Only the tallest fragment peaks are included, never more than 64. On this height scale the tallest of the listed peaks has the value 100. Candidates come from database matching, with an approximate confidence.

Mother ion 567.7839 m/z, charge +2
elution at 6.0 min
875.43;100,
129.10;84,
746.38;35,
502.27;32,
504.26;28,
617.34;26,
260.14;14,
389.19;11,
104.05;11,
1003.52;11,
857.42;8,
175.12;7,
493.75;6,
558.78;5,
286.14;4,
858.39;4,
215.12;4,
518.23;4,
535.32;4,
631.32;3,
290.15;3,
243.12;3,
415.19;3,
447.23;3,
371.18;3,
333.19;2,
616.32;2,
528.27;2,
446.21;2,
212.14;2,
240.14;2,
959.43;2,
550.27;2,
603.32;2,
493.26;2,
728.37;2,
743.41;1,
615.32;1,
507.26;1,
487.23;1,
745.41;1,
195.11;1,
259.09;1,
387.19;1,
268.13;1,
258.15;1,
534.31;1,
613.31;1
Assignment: MKEELGNGTR
Chance of being right: 0.99
Elemental formula: C45H79N15O17S | Error: +2.9 ppm | Intensity explained: 73% | Cleavages seen: 8 of 9 | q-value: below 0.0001 | Protein: Type III pantothenate kinase (coaX, A0A8S0WLA8) | Protein positions: 207-216 | Observed mass: 1133.553 Da
Labelled peaks: 175.12 y1, 333.19 y3, 447.23 y4, 504.26 y5, 617.34 y6, 746.38 y7, 875.43 y8, 1003.52 y9, 502.27 y9²⁺, 260.14 b2, 389.19 b3, 518.23 b4, 631.32 b5, 487.23 y5-NH3, 728.37 y7-H2O, 857.42 y8-H2O, 858.39 y8-NH3, 493.26 y9-H2O²⁺, 493.75 y9-NH3²⁺, 243.12 b2-NH3, 371.18 b3-H2O, 613.31 b5-H2O, 603.32 a5, 558.78 precursor-H2O²⁺, 240.14 int(KE-H2O), 258.15 int(KE), 259.09 int(EE), 387.19 int(KEE), 104.05 imm. M

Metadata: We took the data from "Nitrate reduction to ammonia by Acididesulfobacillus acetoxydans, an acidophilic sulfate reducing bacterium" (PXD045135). The sample comes from Acididesulfobacillus acetoxydans. Conditions of this sample: strain: DSM 29876; material: cells; medium: anoxic basal medium with glycerol and yeast extract; time: mid-exponential phase; treatment: nitrate as electron acceptor (20 mM nitrate). The sample was digested using trypsin. Instrument used: Orbitrap Exploris 480. Fragmentation used: HCD.